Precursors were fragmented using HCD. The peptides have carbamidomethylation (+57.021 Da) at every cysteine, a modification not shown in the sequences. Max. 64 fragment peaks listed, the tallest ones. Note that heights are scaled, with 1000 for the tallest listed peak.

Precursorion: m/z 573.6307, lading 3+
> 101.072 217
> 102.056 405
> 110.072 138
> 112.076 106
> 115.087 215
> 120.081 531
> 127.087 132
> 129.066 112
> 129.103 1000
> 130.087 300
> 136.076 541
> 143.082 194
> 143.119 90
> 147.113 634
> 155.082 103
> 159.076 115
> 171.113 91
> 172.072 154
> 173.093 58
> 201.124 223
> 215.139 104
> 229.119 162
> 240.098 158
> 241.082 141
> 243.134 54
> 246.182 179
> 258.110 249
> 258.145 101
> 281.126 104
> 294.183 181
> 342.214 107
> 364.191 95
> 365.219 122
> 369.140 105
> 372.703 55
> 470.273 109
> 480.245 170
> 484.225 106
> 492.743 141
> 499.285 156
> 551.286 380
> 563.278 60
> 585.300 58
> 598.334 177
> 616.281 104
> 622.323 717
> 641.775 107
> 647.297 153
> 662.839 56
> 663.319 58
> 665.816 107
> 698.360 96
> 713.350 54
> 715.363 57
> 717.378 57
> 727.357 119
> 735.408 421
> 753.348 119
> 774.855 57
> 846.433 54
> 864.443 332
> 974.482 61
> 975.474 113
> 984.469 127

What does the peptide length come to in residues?
It has 16 residues.

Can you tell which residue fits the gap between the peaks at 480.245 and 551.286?
Peak-to-peak difference 71.041; matches alanine (A), residue mass 71.037.

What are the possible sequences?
{"AAKAQQEQELAADAFK": "99%"}

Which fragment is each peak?
147.113 is y1, 294.183 is y2, 365.219 is y3, 480.245 is y4, 551.286 is y5, 622.323 is y6, 735.408 is y7, 864.443 is y8, 143.082 is b2, 342.214 is b4, 470.273 is b5, 598.334 is b6, 364.191 is b7^2, 984.469 is b9, 492.743 is b9^2, 713.350 is b14^2, 129.103 is y1-H2O, 130.087 is y1-NH3, 846.433 is y8-H2O, 975.474 is y9-NH3, 127.087 is b3-H2O^2, 484.225 is b9-NH3^2, 115.087 is a2, 215.139 is internal-EL-CO, 240.098 is internal-QE-H2O, 243.134 is internal-EL, 258.110 is internal-QE, 101.072 is imm(Q), 102.056 is imm(E), 120.081 is imm(F)

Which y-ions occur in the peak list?
y1, y2, y3, y4, y5, y6, y7 and y8.

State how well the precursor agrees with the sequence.
m/z (calc) = 573.6284; error = +3.9 ppm.